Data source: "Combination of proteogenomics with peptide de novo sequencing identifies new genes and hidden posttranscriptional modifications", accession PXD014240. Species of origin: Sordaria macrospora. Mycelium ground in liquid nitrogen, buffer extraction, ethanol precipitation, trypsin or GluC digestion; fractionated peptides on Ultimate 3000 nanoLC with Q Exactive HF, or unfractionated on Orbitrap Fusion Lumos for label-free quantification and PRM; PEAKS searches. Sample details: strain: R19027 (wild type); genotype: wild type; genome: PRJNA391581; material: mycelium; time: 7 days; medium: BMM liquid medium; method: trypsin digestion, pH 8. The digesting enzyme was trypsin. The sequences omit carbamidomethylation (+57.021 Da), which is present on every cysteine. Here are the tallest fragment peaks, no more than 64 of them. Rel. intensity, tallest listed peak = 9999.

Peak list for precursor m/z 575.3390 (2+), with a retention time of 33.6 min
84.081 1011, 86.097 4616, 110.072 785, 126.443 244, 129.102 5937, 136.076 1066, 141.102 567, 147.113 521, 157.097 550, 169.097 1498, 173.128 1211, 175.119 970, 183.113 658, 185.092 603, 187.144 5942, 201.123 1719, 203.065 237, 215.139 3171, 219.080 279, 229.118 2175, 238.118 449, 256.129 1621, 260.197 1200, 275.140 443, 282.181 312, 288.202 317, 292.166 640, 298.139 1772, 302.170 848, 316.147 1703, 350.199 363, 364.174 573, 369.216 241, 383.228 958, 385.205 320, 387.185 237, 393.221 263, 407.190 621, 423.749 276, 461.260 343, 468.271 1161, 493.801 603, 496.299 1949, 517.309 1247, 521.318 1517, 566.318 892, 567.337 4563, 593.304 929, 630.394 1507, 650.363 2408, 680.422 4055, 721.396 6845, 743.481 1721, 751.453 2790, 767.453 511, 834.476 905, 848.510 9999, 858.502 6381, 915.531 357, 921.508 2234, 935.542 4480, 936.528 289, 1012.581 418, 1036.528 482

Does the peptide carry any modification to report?
No, nothing to report.

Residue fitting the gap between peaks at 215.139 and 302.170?
Gap: 87.031 | Match: serine (S) | Residue mass: 87.032

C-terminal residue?
The residue is arginine (R).

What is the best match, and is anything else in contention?
1. TLSPAIAAHLR | 99%

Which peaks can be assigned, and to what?
  86.097 immonium L/I
  110.072 immonium H
  141.102 int(PA-CO)
  157.097 int(SP-CO)
  169.097 int(PA)
  173.128 int(LS-CO)
  175.119 y1
  183.113 int(LS-H2O)
  185.092 int(SP)
  187.144 a2
  201.123 int(LS)
  215.139 b2
  238.118 int(SPA-H2O)
  256.129 int(SPA)
  282.181 int(PAI)
  288.202 y2
  302.170 b3
  369.216 int(LSPA)
  393.221 int(IAAH)
  468.271 y9++
  496.299 y4
  567.337 y5
  680.422 y6
  751.453 y7
  848.510 y8
  935.542 y9
Likely also present: YKDLITQLR/2 at m/z 575.33, with b2 292.166, b3 407.190, y4 517.309, y5 630.394, y6 743.481, y7 858.502